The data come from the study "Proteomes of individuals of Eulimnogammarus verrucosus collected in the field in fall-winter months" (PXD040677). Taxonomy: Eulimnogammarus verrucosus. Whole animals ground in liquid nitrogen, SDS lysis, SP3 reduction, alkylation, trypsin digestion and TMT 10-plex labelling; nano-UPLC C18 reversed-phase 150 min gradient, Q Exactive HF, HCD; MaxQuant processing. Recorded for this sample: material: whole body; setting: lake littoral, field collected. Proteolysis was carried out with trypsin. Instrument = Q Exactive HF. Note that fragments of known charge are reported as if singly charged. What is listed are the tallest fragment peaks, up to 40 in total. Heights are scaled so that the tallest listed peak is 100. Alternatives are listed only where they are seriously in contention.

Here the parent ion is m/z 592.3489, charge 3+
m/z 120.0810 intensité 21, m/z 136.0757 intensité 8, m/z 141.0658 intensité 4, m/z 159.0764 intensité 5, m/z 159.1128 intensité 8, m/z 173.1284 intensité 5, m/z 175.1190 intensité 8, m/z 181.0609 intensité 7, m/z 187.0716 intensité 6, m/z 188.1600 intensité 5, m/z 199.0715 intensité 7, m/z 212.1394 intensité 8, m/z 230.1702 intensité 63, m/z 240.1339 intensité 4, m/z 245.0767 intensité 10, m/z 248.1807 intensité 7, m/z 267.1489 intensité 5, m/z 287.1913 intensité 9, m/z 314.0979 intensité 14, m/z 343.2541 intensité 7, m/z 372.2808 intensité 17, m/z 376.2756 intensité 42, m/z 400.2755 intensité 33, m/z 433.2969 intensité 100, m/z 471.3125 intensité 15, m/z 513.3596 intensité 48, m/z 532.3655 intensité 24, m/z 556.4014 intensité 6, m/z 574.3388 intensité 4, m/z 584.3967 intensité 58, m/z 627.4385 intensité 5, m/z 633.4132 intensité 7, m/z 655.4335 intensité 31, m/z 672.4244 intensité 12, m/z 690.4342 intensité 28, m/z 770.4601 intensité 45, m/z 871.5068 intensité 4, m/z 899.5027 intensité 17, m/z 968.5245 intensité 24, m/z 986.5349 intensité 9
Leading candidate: (tmt)-VAAAFPGDVDRLRR as its M+3 isotope [uncertain]
Precursor neutral mass: 1774.025 Da (M+3 peak)
What each peak is:
mz,ion
120.0810,imm F
175.1190,y1
230.1702,tag ion
372.2808,a2
400.2755,b2
471.3125,b3
968.5245,y8-H2O
986.5349,y8